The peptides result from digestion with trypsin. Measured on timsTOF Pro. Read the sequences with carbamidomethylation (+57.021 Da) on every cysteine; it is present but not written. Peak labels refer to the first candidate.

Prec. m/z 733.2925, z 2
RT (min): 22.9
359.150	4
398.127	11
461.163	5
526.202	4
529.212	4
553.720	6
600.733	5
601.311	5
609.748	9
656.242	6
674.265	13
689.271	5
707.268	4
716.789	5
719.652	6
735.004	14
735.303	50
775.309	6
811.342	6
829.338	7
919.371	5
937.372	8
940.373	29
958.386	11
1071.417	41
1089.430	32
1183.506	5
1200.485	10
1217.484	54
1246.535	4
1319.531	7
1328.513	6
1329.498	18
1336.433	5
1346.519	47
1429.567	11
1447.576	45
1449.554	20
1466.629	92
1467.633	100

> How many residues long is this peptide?
12 residues in total.

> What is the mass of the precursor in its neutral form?
1464.570 Da, i.e. (m/z − 1.00728) × 2.

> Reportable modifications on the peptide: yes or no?
None to report.

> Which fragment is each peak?
  359.150 y3-H2O
  398.127 b4-H2O
  526.202 int. HEMQ
  600.733 b10-NH3^2
  674.265 b6-H2O
  811.342 b7-H2O
  829.338 b7
  919.371 y7-H2O
  937.372 y7
  940.373 b8-H2O
  958.386 b8
  1071.417 b9-H2O
  1089.430 b9
  1200.485 b10-NH3
  1217.484 b10
  1319.531 y11-NH3
  1328.513 b11-H2O
  1329.498 b11-NH3
  1346.519 b11

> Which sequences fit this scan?
1. EGNDLYHEMQET [99%]

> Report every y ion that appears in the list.
y7.